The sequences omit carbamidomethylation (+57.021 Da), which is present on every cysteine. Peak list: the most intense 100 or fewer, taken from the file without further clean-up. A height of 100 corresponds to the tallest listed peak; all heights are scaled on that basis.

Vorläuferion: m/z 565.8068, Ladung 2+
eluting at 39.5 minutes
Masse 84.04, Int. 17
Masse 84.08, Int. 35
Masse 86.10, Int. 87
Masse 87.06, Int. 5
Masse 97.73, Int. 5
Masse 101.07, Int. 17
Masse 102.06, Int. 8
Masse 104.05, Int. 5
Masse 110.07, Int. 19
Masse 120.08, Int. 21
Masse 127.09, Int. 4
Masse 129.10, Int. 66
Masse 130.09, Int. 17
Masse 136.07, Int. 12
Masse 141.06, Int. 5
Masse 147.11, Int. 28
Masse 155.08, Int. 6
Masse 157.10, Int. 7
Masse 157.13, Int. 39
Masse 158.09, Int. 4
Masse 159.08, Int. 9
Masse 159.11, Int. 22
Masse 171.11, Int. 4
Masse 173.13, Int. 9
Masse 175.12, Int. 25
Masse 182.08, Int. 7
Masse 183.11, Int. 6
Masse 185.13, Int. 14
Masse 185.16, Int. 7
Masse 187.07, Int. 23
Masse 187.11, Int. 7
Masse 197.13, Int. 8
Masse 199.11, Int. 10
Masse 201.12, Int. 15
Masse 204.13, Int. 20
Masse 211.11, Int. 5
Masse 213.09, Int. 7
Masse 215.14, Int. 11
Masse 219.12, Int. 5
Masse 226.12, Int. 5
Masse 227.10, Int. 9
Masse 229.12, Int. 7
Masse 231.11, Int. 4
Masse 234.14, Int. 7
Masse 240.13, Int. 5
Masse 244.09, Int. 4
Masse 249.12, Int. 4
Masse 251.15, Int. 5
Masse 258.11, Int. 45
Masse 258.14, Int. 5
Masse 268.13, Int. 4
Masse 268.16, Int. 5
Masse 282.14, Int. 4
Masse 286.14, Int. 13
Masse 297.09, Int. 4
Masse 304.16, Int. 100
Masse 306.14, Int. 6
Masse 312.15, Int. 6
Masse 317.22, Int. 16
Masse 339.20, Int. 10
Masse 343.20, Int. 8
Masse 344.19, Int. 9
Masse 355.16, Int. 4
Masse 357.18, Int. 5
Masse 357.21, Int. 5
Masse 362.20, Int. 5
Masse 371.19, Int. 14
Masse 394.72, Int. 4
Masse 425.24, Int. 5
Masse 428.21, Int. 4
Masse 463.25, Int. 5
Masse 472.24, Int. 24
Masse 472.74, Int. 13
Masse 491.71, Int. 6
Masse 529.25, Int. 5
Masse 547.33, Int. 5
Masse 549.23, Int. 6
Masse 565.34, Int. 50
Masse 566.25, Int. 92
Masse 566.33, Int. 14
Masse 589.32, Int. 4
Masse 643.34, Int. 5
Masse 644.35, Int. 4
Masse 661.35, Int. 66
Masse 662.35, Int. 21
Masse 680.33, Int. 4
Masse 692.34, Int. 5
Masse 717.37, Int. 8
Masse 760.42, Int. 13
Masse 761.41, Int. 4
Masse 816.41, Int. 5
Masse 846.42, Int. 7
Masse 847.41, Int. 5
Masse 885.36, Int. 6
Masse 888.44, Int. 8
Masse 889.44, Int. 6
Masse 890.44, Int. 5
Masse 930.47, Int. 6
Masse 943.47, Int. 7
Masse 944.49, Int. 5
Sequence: GEALVPTTQSK, 99%
Formula: C48H83N13O18 | Precursor error: +1.0 ppm | Matched intensity: 37% | Backbone bonds with an ion: 8 of 10 | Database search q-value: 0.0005 | Protein: WD repeat and FYVE domain-containing protein 3 (Wdfy3, Q6VNB8) | Organism: Mus musculus | Residues the ladder does not order: G1-E2, P6-T7
Explained peaks: 84.04 (Imm-E-H2O), 84.08 (Imm-K-NH3), 86.10 (Imm-L/I), 101.07 (Imm-Q), 102.06 (Imm-E), 129.10 (y1-H2O), 130.09 (y1-NH3), 147.11 (y1), 159.08 (a2), 187.07 (b2), 234.14 (y2), 258.11 (b3), 343.20 (a4), 344.19 (y3-H2O), 362.20 (y3), 371.19 (b4), 428.21 (internal PTTQ), 463.25 (y4), 643.34 (y6-H2O), 661.35 (y6), 662.35 (y6 isotope), 760.42 (y7)

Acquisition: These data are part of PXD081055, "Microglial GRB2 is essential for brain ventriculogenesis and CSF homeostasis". The sample was obtained from Mus musculus. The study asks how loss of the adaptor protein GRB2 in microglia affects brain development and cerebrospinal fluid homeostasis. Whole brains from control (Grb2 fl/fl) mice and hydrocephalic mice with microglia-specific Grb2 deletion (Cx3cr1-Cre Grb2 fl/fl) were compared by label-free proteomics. Sample details: material: whole brain; genotype: wild type (Grb2 fl/fl control). The protein sample was treated with trypsin for digestion. These are HCD spectra acquired on Q Exactive Plus.